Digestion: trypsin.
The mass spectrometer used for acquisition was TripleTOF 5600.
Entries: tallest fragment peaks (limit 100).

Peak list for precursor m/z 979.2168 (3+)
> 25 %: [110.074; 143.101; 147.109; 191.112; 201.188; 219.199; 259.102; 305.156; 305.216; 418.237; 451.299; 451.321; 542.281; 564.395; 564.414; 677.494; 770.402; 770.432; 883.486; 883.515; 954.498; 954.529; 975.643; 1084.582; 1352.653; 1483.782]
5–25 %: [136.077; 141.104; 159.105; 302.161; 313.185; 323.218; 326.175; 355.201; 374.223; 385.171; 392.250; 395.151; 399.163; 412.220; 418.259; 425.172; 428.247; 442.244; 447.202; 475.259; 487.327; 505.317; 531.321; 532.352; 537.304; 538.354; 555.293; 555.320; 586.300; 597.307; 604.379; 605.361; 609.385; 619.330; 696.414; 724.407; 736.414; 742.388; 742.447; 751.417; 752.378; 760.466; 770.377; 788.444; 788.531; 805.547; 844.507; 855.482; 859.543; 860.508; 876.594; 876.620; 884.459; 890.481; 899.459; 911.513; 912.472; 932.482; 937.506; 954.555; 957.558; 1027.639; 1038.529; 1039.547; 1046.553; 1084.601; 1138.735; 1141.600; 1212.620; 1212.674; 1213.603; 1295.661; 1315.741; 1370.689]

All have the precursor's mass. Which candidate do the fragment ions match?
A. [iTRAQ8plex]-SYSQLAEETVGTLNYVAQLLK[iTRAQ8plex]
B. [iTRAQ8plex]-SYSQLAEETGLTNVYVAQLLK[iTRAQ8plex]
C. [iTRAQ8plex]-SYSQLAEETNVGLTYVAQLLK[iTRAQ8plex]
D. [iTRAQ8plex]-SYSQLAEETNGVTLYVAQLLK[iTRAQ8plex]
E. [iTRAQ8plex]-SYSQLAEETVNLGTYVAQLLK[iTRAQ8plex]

Candidate B. Match counts for b and y ions: 12 for A, 14 for B, 12 for C, 12 for D and 12 for E.

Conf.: 99%
Assigned peaks: Imm-Y 136.08; cleaved tag 305.22; b1 392.25; y1 451.32; b2-H2O 537.30; b2 555.32; y2 564.40; y3 677.49; b4-H2O 752.38; b4 770.40; y4-NH3 788.53; y4 805.55; y5-NH3 859.54; y5 876.59; b5 883.49; b6-NH3 937.51; b6 954.53; y6 975.64; y7 1138.74; b8 1212.62; b9-H2O 1295.66; b10-H2O 1352.65; b10 1370.69; b11 1483.78